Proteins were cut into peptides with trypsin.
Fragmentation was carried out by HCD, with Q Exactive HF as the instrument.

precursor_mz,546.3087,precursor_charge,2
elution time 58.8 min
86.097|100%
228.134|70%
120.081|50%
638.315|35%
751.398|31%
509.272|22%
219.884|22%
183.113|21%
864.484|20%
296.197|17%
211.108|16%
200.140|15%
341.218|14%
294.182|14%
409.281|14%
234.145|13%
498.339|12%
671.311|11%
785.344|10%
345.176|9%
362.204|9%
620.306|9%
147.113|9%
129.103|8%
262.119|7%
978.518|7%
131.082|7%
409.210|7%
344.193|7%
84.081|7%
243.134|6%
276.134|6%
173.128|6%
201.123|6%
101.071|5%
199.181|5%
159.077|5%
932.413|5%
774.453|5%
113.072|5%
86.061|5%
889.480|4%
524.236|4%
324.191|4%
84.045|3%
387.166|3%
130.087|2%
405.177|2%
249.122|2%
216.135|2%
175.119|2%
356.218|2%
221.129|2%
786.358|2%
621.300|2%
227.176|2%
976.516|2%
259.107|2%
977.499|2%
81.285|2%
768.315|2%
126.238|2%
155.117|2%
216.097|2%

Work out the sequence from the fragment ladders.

Precursor: m/z 546.3087; charge: 2+; neutral mass: 1090.603 Da.

y ladder (C-terminus first), start = water + proton (19.018):
y1 147.113: +128.095 = K
y2 234.145: +87.032 = S
y3 362.204: +128.059 = Q
y4 509.272: +147.068 = F
y5 638.315: +129.043 = E
y6 751.398: +113.083 = L/I
y7 864.484: +113.086 = L/I
y8 978.518: +114.034 = N
From the last y ion to the intact peptide (MH+): 113.09 = L/I

b series, reading in from the N-terminus, initial value a proton (1.007):
b2 228.134: +227.127 = a mass that would fit A + R, or L/I + N, or Q + V
b3 341.218: +113.084 = L/I

Record: peptide LNLLEFQSK, matched; mass 1090.602 Da, calculated. The ladders do not distinguish L from I.

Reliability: almost certain
Annotated peaks:
ion	m/z
immonium E-H2O	84.05
immonium K-NH3	84.08
immonium L/I	86.10
immonium Q	101.07
immonium F	120.08
y1-H2O	129.10
y1-NH3	130.09
y1	147.11
internal LL-CO	199.18
a2	200.14
b2-NH3	211.11
internal QS	216.10
y2-H2O	216.14
internal LL	227.18
b2	228.13
y2	234.15
internal LE	243.13
internal FQ	276.13
b3-NH3	324.19
b3	341.22
y3-H2O	344.19
y3-NH3	345.18
internal LLE	356.22
y3	362.20
internal EFQ-H2O	387.17
internal EFQ	405.18
y4	509.27
y5-H2O	620.31
y5	638.32
y6	751.40
y7	864.48
y8	978.52